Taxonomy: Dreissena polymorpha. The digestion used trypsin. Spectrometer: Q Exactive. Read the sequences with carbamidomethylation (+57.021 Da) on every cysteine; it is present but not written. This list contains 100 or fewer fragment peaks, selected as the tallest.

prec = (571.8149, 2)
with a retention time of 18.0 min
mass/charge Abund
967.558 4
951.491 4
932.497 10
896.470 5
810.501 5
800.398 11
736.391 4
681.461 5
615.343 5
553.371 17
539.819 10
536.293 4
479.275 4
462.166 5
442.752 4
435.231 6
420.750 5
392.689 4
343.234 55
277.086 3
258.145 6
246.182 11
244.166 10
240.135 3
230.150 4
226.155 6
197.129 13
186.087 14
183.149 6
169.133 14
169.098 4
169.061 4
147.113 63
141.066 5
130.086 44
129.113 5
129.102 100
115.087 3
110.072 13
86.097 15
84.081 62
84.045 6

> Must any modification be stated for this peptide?
Yes. What should be reported: oxidation on M3.

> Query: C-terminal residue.
Lysine, symbol K.

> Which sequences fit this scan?
ANM(+15.99)EKPIPVK (confidence 0.99)

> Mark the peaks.
129.102 (y1-H2O), 147.113 (y1), 84.081 (immonium K-NH3), 343.234 (y3), 130.086 (y1-NH3), 553.371 (y5), 86.097 (immonium L/I), 169.133 (PV-CO internal), 186.087 (b2), 197.129 (PV internal), 800.398 (b7), 246.182 (y2), 539.819 (precursor-CH4SO^2+), 84.045 (immonium E-H2O), 226.155 (KP internal), 258.145 (EK internal), 810.501 (y7), 681.461 (y6), 462.166 (b4), 536.293 (y9^2+), 479.275 (y8^2+), 169.061 (b2-NH3), 230.150 (EK-CO internal), 277.086 (M(+15.99)E internal), 240.135 (EK-H2O internal)

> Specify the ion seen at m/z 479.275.
m/z 479.275 corresponds to y8^2+, i.e. the last 8 residues (MEKPIPVK), charge 2+.